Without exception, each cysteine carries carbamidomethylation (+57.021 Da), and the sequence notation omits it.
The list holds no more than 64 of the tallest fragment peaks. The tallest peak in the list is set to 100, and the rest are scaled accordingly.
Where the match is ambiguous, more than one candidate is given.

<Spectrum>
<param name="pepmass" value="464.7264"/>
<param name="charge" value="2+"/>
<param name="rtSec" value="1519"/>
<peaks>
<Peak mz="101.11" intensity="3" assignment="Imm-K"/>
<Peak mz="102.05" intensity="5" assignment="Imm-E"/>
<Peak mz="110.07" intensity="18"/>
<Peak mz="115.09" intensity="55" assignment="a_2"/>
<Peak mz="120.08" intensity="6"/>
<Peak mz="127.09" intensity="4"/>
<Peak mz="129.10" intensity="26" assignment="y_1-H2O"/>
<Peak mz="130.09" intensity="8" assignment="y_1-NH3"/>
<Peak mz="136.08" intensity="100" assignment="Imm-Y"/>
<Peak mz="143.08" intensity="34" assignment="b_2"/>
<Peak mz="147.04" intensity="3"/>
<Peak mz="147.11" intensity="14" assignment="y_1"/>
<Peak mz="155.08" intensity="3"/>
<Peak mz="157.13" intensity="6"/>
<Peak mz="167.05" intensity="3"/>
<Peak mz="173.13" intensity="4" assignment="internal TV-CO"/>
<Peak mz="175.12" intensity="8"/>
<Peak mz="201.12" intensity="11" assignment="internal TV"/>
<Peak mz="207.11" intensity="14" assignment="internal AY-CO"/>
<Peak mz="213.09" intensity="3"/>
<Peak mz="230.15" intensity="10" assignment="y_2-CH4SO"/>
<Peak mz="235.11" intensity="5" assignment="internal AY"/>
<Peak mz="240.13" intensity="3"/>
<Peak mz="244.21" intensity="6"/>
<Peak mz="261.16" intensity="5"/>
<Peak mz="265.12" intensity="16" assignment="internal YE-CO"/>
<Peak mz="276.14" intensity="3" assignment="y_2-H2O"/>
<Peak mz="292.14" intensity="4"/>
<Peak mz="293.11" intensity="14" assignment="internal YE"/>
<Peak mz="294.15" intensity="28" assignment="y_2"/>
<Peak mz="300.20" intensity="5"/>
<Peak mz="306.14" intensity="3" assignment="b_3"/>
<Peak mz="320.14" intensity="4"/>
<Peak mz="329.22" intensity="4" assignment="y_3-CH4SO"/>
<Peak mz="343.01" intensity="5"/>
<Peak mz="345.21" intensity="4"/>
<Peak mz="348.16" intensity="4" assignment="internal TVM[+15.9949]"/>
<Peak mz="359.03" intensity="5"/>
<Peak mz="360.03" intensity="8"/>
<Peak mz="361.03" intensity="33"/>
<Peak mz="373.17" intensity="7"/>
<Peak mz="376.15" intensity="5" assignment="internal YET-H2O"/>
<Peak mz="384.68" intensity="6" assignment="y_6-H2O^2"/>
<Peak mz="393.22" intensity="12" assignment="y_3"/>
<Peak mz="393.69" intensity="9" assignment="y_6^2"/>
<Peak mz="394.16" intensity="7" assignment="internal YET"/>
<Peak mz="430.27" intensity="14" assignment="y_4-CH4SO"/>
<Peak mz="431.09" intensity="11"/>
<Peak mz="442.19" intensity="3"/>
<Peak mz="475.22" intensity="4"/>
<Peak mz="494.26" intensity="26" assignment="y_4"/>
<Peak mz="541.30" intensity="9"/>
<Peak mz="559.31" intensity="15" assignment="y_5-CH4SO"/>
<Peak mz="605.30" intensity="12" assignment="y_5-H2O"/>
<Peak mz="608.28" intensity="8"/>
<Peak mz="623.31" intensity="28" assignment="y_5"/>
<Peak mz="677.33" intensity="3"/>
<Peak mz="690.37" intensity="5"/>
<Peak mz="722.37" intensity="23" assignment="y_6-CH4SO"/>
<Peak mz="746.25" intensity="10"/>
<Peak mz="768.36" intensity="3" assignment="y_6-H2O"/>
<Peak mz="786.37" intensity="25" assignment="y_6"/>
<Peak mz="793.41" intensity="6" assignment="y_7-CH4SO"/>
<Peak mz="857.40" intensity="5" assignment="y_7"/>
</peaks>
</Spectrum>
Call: AAYETVM[+15.9949]K
Confidence in the match: very strong
Runners-up: none
Modified residues: oxidation on M7; Chemical formula: C40H65N9O14S; Error: +1.2 ppm; Intensity explained: 74%; Species: Entamoeba histolytica; Observed mass: 927.438 Da; Residues the ladder does not order: none

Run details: The biological material was derived from Entamoeba histolytica HM-1:IMSS. Experimental condition: strain: HM-1:IMSS; material: trophozoites; genotype: HA-EhRacM overexpression; treatment: DSP crosslinking; medium: BIS medium; extract: anti-HA co-immunoprecipitation eluate. The peptides result from digestion with trypsin. MS instrument: Orbitrap Fusion Lumos.